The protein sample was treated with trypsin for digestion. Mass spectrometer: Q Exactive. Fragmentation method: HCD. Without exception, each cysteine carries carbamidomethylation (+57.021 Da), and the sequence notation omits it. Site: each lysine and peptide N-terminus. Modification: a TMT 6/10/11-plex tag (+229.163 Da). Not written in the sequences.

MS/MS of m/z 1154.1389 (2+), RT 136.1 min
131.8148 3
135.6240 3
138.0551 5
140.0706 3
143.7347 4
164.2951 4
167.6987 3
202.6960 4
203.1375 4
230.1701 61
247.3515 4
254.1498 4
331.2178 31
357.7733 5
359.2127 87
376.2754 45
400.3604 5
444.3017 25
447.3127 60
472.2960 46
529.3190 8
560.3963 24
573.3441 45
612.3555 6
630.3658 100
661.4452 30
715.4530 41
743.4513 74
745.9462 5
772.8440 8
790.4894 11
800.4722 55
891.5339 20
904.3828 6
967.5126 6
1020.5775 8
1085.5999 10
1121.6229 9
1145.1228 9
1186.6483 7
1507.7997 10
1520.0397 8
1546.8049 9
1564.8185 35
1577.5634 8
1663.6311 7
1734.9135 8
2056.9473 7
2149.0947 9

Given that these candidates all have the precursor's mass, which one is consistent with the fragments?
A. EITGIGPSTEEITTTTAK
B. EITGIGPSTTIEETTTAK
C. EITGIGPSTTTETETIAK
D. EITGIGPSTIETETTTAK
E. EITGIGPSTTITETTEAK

Final answer: C, EITGIGPSTTTETETIAK. Matches (b and y ions) = 12 for A, 14 for B, 18 for C, 12 for D and 14 for E.

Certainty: confident
What each peak is: 376.2754: y1; 447.3127: y2; 560.3963: y3; 661.4452: y4; 790.4894: y5; 891.5339: y6; 1020.5775: y7; 1121.6229: y8; 1507.7997: y12; 1564.8185: y13; 359.2127: b1; 472.2960: b2; 573.3441: b3; 630.3658: b4; 743.4513: b5; 800.4722: b6; 1085.5999: b9; 1186.6483: b10; 1546.8049: y13-18; 612.3555: b4-18; 331.2178: a1; 444.3017: a2; 715.4530: a5; 1145.1228: precursor-18^2; 230.1701: cleaved tag